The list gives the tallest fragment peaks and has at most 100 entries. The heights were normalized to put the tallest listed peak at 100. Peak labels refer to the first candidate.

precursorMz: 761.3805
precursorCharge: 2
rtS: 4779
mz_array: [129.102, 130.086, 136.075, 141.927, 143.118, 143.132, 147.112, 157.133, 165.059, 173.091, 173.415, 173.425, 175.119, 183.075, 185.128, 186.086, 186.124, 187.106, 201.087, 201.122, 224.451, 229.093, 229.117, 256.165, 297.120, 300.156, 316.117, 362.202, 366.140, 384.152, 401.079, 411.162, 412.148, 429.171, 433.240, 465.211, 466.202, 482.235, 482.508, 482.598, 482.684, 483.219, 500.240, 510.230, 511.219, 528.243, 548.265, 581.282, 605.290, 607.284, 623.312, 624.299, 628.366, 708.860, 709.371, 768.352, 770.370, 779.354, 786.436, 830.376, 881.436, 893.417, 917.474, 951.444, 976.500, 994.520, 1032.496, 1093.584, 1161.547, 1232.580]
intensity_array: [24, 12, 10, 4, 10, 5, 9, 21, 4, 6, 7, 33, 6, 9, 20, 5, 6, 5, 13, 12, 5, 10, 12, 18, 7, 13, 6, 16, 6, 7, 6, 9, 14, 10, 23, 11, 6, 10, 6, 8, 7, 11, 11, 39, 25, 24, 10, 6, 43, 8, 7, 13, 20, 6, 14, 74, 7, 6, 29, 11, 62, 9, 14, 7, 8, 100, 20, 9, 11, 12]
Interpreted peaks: y1 (147.112) | y4 (362.202) | y5 (433.240) | y6 (548.265) | y7 (605.290) | y8 (768.352) | y9 (881.436) | y10 (994.520) | y11 (1093.584) | b2 (201.087) | b4 (429.171) | b5 (528.243) | b8 (917.474) | y1-H2O (129.102) | y1-NH3 (130.086) | y2-H2O (186.124) | y2-NH3 (187.106) | y10-H2O (976.500) | b2-H2O (183.075) | b3-H2O (297.120) | b4-H2O (411.162) | b4-NH3 (412.148) | b5-H2O (510.230) | b5-NH3 (511.219) | b6-H2O (623.312) | b6-NH3 (624.299) | a2 (173.091) | AN internal (186.086) | NN internal (229.093) | immonium Y (136.075)
Plausible peptides:
1. EANNVLLYGDAGTGK: 99%
PTMs: none; Monoisotopic mass: 1520.7471 Da; Intensity explained: 59%; Bonds covered: 10 of 14; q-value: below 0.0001; Precursor neutral mass: 1520.746 Da

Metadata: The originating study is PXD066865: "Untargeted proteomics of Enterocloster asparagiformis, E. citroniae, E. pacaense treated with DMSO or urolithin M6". Experimental condition: material: cell lysate; treatment: vehicle (DMSO); time: 4 h. Peptides were produced with trypsin as the protease. Instrument used: Orbitrap Fusion.